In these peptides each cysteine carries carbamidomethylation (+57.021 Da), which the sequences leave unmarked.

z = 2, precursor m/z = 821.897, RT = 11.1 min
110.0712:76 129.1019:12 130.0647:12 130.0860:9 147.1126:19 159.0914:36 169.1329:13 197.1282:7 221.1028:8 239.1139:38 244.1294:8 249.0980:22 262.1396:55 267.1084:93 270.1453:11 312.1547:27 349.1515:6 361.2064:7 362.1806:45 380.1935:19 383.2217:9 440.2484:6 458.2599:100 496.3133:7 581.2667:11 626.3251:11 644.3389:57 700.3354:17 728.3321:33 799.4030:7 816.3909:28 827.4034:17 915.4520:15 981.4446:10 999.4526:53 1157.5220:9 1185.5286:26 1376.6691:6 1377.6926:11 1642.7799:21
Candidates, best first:
#1 HELSNFVGDWPVDK 0.99
Formula: C75H107N19O23
Calculated monoisotopic mass: 1641.7787 Da
Intensity explained: 93%
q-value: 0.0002
Stretches of unproven order: H1-E2, S4-N5, G8-D9
Fragment ions: 458.2599 = y4, 267.1084 = b2, 110.0712 = H immonium, 644.3389 = y5, 262.1396 = y2, 999.4526 = b9, 362.1806 = b3-H2O, 239.1139 = a2, 159.0914 = W immonium, 728.3321 = b6, 816.3909 = y7, 312.1547 = int(PVD), 1185.5286 = b10, 249.0980 = b2-H2O, 1642.7799 = prec, 147.1126 = y1, 380.1935 = b3, 827.4034 = b7, 700.3354 = a6, 915.4520 = y8, 169.1329 = int(PV-CO), 129.1019 = y1-H2O, 581.2667 = b5, 626.3251 = y5-H2O, 981.4446 = b9-H2O, 130.0860 = y1-NH3, 244.1294 = y2-H2O, 799.4030 = a7, 197.1282 = int(PV), 361.2064 = y3, 440.2484 = y4-H2O, 349.1515 = int(SNF)

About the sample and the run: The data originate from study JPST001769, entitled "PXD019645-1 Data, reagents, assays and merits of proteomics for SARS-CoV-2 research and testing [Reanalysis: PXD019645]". The protease here was trypsin. Acquired on Orbitrap Fusion Lumos.